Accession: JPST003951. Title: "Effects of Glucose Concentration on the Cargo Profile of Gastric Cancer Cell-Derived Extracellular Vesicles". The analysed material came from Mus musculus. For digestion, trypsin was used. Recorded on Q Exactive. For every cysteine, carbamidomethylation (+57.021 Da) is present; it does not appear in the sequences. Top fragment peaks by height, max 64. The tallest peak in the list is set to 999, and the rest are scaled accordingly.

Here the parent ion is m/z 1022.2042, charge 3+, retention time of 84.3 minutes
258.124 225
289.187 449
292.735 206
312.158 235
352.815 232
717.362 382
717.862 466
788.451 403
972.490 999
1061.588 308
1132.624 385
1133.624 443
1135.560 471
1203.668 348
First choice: FALHDQLFYLNALEWAASSVEVTAVAAK (probable)
Theoretical neutral mass: 3063.5706 Da; Share of listed intensity explained: 88%; Backbone bonds with an ion: 8 of 27; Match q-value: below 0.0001; From protein: Prenylcysteine oxidase 1-like (Pcyox1l, Q8C7K6); Taxon: Mus musculus; Order not fixed by the main ion series: F1-F8, L10-A12, L13-W15, S18-V20, E21-V25, A26-K28
Peak labels:
ion	m/z
int. WA	258.12
y(3)	289.19
b(12)(2+)	717.36
b(12)(2+) M+1	717.86
y(8)	788.45
b(8)	972.49
y(11)	1061.59
y(12)	1132.62
y(12) M+1	1133.62
b(9)	1135.56
y(13)	1203.67